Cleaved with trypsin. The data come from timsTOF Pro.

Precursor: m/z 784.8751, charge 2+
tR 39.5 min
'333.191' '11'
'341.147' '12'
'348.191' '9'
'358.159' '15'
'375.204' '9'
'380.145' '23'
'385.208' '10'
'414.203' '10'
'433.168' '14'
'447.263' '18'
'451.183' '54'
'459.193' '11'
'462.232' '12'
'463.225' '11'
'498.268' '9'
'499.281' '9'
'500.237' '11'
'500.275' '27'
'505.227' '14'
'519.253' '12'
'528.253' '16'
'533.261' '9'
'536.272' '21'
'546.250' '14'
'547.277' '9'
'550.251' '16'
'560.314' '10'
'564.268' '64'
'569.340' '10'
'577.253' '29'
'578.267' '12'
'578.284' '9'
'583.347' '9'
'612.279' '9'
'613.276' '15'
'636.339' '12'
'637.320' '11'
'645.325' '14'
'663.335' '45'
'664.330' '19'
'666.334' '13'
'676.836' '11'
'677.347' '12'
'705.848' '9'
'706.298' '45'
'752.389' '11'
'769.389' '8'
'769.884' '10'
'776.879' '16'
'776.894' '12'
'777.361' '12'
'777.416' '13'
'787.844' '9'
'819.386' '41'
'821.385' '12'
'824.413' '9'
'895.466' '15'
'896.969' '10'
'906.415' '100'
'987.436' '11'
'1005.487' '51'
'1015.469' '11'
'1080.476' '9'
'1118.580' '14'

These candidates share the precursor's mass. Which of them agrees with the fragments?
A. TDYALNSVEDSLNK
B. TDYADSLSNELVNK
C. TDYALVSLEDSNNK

Answer: C

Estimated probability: 0.99
Fragment assignments: 348.191 int(YAL) | 358.159 int(LED) | 375.204 y3 | 380.145 b3 | 433.168 b4-H2O | 447.263 int(YALV) | 451.183 b4 | 462.232 y4 | 536.272 a5 | 546.250 b5-H2O | 564.268 b5 | 577.253 y5 | 645.325 b6-H2O | 663.335 b6 | 676.836 y12 2+ | 706.298 y6 | 819.386 y7 | 906.415 y8 | 1005.487 y9 | 1118.580 y10